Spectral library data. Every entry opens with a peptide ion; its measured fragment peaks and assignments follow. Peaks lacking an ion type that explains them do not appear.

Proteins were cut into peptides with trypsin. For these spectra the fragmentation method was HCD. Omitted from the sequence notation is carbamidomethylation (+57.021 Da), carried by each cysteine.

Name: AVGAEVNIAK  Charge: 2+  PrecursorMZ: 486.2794
143.1176 ... 1000 [a2]
147.1126 ... 198 [y1]
171.1126 ... 369 [b2]
201.1227 ... 50 [y2-NH3]
218.1494 ... 93 [y2]
228.1338 ... 202 [b3]
331.2352 ... 38 [y3]
343.1594 ... 37 [internal EVN]
445.2762 ... 136 [y4]
544.3459 ... 193 [y5]
673.3847 ... 140 [y6]
744.4188 ... 52 [y7]
801.4431 ... 957 [y8]
Conf.: 99%

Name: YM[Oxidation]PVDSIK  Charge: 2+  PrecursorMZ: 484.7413
147.1126 ... 171 [y1]
247.1084 ... 112 [b2-CH4SO]
260.1967 ... 24 [y2]
311.1055 ... 124 [b2]
312.1547 ... 185 [internal PVD]
329.6934 ... 41 [y6++]
347.2289 ... 137 [y3]
399.1866 ... 305 [internal PVDS]
452.7448 ... 32 [precursor-CH4SO++]
462.2545 ... 126 [y4]
561.3238 ... 44 [y5]
658.3752 ... 1000 [y6]
805.4138 ... 35 [y7]
Conf.: 99%

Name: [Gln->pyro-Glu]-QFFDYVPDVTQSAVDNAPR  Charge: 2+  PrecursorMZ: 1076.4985
171.1126 ... 21 [internal AV]
175.1189 ... 22 [y1]
213.0867 ... 45 [internal PD]
258.1448 ... 30 [internal SAV]
263.1025 ... 202 [internal FD]
272.1712 ... 59 [y2]
312.1561 ... 39 [internal VPD]
343.2083 ... 24 [y3]
378.1813 ... 23 [a3]
406.1764 ... 150 [b3]
426.1670 ... 46 [internal FDY]
457.2516 ... 172 [y4]
493.2083 ... 56 [a4]
504.1749 ... 36 [b4-NH3]
521.2031 ... 693 [b4]
572.2783 ... 60 [y5]
656.2709 ... 79 [a5]
671.3451 ... 31 [y6]
684.2672 ... 112 [b5]
742.3900 ... 44 [y7]
829.4117 ... 78 [y8]
957.4717 ... 50 [y9]
1058.5184 ... 166 [y10]
1157.5950 ... 95 [y11]
1272.6350 ... 26 [y12]
1351.6624 ... 21 [y13-H2O]
1352.6510 ... 64 [y13-NH3]
1369.6715 ... 1000 [y13]
1468.7501 ... 67 [y14]
Conf.: 99%

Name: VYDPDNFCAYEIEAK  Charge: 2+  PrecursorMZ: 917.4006
147.1132 ... 126 [y1]
218.1499 ... 257 [y2]
235.1445 ... 893 [a2]
263.1387 ... 226 [b2]
327.1312 ... 221 [internal PDN]
347.1938 ... 255 [y3]
460.2767 ... 255 [y4]
474.1987 ... 335 [internal PDNF]
728.8264 ... 375 [y12++]
752.3821 ... 665 [y6]
823.4240 ... 391 [y7]
983.4561 ... 1000 [y8]
1130.5176 ... 282 [y9]
1456.6427 ... 696 [y12]
Conf.: 99%

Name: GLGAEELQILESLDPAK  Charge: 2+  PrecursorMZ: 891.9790
143.1180 ... 163 [a2]
147.1127 ... 134 [y1]
171.1131 ... 149 [b2]
218.1497 ... 78 [y2]
228.1341 ... 373 [b3]
242.1495 ... 118 [internal LQ]
243.1340 ... 81 [internal EL]
258.1078 ... 134 [internal GAE]
259.0910 ... 92 [internal EE]
271.1764 ... 140 [a4]
297.1935 ... 57 [y3-H2O]
299.1721 ... 108 [b4]
315.2025 ... 1000 [y3]
326.1711 ... 72 [internal LDP]
353.1827 ... 52 [internal ELQ-H2O]
354.1680 ... 72 [internal EEL-H2O]
355.2363 ... 59 [internal LQI]
371.1933 ... 99 [internal ELQ]
372.1784 ... 55 [internal EEL]
387.1513 ... 104 [internal GAEE]
400.2182 ... 98 [a5]
410.2028 ... 134 [b5-H2O]
428.2144 ... 65 [b5]
430.2292 ... 232 [y4]
484.2794 ... 66 [y9-H2O++]
500.2335 ... 113 [internal EELQ]
539.2432 ... 145 [b6-H2O]
543.3132 ... 58 [y5]
557.2569 ... 117 [b6]
613.3236 ... 54 [y6-NH3]
630.3455 ... 314 [y6]
642.3479 ... 61 [a7]
652.3317 ... 88 [b7-H2O]
670.3354 ... 121 [b7]
741.3774 ... 101 [y7-H2O]
759.3886 ... 308 [y7]
798.4034 ... 89 [b8]
872.4731 ... 582 [y8]
985.5538 ... 486 [y9]
1096.5940 ... 238 [y10-NH3]
1113.6133 ... 443 [y10]
1226.6982 ... 350 [y11]
1355.7457 ... 285 [y12]
1484.7811 ... 166 [y13]
1485.7845 ... 184 [y13 isotope]
1612.8398 ... 89 [y15]
Conf.: 99%